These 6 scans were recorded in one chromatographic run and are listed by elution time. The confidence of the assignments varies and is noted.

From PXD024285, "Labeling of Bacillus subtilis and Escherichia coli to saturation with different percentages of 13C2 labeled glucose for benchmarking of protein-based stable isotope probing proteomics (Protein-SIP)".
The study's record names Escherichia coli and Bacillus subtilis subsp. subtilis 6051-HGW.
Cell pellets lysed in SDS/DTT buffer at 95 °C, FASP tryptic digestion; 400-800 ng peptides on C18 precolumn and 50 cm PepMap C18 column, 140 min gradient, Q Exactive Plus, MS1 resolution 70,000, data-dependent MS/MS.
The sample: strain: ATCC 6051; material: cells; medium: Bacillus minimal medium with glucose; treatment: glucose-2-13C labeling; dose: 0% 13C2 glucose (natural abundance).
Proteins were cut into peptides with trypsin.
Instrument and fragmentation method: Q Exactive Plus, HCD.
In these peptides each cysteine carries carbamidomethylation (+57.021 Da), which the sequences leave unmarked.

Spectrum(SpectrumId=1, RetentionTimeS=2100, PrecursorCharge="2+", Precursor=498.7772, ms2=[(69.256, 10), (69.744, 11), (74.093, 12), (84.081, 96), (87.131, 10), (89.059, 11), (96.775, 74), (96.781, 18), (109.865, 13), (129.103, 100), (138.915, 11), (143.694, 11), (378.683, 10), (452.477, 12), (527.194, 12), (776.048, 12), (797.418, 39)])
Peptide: KATGYTSIR, uncertain, 60%
Measured neutral mass: 995.540 Da
Fragment ions: 84.081: imm K-NH3, 797.418: y7

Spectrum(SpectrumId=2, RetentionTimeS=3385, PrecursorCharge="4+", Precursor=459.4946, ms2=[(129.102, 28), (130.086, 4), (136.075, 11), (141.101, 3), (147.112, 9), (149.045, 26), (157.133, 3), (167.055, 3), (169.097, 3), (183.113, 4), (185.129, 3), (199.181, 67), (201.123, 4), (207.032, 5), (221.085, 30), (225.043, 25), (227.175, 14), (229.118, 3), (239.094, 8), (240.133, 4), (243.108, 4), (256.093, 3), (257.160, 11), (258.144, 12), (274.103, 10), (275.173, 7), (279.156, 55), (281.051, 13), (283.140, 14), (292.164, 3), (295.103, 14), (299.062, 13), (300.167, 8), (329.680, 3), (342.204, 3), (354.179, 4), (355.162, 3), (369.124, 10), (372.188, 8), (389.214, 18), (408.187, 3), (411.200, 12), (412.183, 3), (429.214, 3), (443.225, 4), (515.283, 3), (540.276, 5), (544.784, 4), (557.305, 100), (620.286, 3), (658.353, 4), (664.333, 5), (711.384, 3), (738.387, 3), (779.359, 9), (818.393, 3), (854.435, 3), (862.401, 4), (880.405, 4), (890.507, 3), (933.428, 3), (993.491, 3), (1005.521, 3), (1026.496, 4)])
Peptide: LLDGTYKVDTATPANQK, secure, 99%
Chemical formula: C80H131N21O28 | Calculated mass: 1833.9472 Da | From protein: Flagellin (hag, P02968) | Species: Bacillus subtilis | Measured neutral mass: 1833.949 Da
Fragment ions: 129.102: y1-H2O, 130.086: y1-NH3, 136.075: imm Y, 141.101: internal PA-CO, 147.112: y1, 169.097: internal PA, 199.181: a2, 201.123: internal LD-CO, 227.175: b2, 229.118: internal LD, 243.108: internal NQ, 256.093: internal DGT-H2O, 257.160: y2-H2O, 258.144: y2-NH3, 274.103: internal DGT, 275.173: y2, 279.156: y5^2, 283.140: internal PAN, 292.164: internal YK, 329.680: y6^2, 342.204: b3, 372.188: y3-NH3, 389.214: y3, 411.200: internal PANQ, 443.225: y4-NH3, 540.276: y5-NH3, 544.784: b10-H2O^2, 557.305: y5, 658.353: y6, 711.384: y7-H2O, 738.387: y14-H2O^2, 890.507: b8, 1005.521: b9

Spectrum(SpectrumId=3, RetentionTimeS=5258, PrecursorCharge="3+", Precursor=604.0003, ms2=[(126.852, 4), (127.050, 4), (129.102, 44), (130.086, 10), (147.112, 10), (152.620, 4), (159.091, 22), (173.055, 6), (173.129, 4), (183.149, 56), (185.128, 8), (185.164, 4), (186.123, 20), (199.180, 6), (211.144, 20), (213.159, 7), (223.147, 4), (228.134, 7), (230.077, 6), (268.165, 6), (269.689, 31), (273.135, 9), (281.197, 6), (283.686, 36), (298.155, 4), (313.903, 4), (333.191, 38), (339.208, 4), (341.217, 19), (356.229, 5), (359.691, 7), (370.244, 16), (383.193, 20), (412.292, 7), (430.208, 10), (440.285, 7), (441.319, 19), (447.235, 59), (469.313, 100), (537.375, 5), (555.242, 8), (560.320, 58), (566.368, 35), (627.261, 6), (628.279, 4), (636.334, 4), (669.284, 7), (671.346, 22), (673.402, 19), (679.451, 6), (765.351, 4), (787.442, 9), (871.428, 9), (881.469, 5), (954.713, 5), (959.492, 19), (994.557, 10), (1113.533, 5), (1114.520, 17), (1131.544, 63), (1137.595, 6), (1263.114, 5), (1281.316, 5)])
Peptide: GKLAVPIGDGDNLLNWK, secure, 99%
Chemical formula: C82H132N22O24 | Calculated mass: 1808.9785 Da | From protein: Uncharacterized protein YoeB (yoeB, O34841) | Species: Bacillus subtilis | Measured neutral mass: 1808.979 Da
Fragment ions: 129.102: y1-H2O, 130.086: y1-NH3, 147.112: y1, 159.091: imm W, 173.055: internal GD, 183.149: internal PI-CO, 185.128: internal LA, 186.123: b2, 211.144: internal PI, 228.134: internal NL, 230.077: internal DN, 268.165: internal AVP, 281.197: b3-H2O, 283.686: b6^2, 333.191: y2, 341.217: internal NLL, 370.244: b4, 383.193: internal PIGD, 412.292: internal KLAV, 430.208: y3-NH3, 441.319: a5, 447.235: y3, 469.313: b5, 555.242: internal PIGDGD, 560.320: y4, 566.368: b6, 671.346: y12^2, 673.402: y5, 679.451: b7, 787.442: y6, 959.492: y8, 1113.533: y10-H2O, 1114.520: y10-NH3, 1131.544: y10, 1137.595: b12

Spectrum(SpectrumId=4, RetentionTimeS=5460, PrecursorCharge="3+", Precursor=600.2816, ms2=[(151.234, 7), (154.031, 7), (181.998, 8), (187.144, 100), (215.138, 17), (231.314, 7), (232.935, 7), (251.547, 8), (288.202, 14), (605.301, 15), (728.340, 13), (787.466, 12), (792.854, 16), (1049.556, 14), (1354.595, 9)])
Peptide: TLEDMCFDIEKELR, probable, 90%
Chemical formula: C76H123N19O27S2 | Calculated mass: 1797.8277 Da | From protein: Transcriptional repressor NrdR (nrdR, Q45549) | Species: Bacillus subtilis | Measured neutral mass: 1797.823 Da
Fragment ions: 187.144: a2, 215.138: b2, 288.202: y2, 605.301: y9^2, 728.340: y11^2, 787.466: y6, 792.854: y12^2, 1049.556: y8

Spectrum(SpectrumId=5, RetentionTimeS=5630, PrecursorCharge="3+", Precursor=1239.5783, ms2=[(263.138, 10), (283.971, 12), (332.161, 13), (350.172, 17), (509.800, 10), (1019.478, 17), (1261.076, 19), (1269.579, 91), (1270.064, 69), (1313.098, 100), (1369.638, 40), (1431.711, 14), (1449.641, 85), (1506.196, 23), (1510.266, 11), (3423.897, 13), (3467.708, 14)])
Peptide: YVSLDQLCLSPQCGFASTEEGNKLTEEQQWAK, probable, 90%
Chemical formula: C160H246N42O56S2 | Calculated mass: 3715.7134 Da | From protein: Uncharacterized protein YxjG (yxjG, P42318) | Species: Bacillus subtilis | Measured neutral mass: 3715.713 Da
Fragment ions: 263.138: b2, 332.161: b3-H2O, 350.172: b3, 1019.478: y8, 1261.076: y22-NH3^2, 1269.579: y22^2, 1313.098: y23^2, 1369.638: y24^2, 1431.711: y12, 1449.641: y25^2, 1506.196: y26^2

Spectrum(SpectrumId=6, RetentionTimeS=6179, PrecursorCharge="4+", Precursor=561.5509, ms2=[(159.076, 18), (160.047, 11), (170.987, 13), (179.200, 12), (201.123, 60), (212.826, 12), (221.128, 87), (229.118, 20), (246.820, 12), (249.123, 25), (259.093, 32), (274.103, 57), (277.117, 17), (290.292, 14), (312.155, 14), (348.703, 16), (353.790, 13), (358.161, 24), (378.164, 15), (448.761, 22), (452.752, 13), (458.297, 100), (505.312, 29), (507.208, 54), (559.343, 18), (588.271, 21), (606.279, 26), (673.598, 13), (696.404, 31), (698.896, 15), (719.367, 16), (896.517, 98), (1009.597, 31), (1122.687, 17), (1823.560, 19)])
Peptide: TFEEVLESADIITVHTPLTK, secure, 99%
Chemical formula: C101H163N23O34 | Calculated mass: 2242.1733 Da | From protein: D-3-phosphoglycerate dehydrogenase (serA, P35136) | Species: Bacillus subtilis | Measured neutral mass: 2242.174 Da
Fragment ions: 159.076: internal SA, 201.123: internal TV, 221.128: a2, 229.118: internal EV, 249.123: b2, 259.093: internal EE, 274.103: internal SAD, 277.117: internal FE, 348.703: y6^2, 358.161: internal EEV, 378.164: b3, 448.761: y8^2, 458.297: y4, 505.312: y9^2, 507.208: b4, 559.343: y5, 588.271: b5-H2O, 606.279: b5, 696.404: y6, 719.367: b6, 896.517: y8, 1009.597: y9, 1122.687: y10